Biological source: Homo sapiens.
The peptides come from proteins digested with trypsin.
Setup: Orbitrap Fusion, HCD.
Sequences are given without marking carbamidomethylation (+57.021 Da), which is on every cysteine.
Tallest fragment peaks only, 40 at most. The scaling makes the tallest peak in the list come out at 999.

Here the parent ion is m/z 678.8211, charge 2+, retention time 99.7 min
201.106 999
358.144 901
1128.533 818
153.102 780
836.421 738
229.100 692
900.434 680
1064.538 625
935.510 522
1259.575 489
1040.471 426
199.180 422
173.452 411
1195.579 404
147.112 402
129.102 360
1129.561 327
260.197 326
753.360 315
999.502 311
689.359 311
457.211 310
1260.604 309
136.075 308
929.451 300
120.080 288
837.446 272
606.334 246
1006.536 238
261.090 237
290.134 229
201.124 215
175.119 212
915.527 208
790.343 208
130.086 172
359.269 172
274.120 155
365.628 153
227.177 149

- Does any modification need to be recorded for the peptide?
  Yes, report oxidation on M6.

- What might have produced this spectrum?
  PMEVFM[+15.9949]CSVLK (99%)

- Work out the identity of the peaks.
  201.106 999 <a2>
358.144 901 <b3>
1128.533 818 <y9>
153.102 780 <none>
836.421 738 <none>
229.100 692 <b2>
900.434 680 <y7>
1064.538 625 <y9-CH4SO>
935.510 522 <none>
1259.575 489 <y10>
1040.471 426 <none>
199.180 422 <none>
173.452 411 <none>
1195.579 404 <y10-CH4SO>
147.112 402 <y1>
129.102 360 <y1-H2O>
1129.561 327 <none>
260.197 326 <y2>
753.360 315 <y6>
999.502 311 <y8>
689.359 311 <none>
457.211 310 <b4>
1260.604 309 <none>
136.075 308 <none>
929.451 300 <none>
120.080 288 <imm F>
837.446 272 <none>
606.334 246 <y5>
1006.536 238 <none>
261.090 237 <internal-ME>
290.134 229 <none>
201.124 215 <none>
175.119 212 <none>
915.527 208 <none>
790.343 208 <none>
130.086 172 <y1-NH3>
359.269 172 <y3>
274.120 155 <none>
365.628 153 <none>
227.177 149 <none>

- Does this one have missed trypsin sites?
  None.

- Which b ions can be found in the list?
  b2, b3 and b4.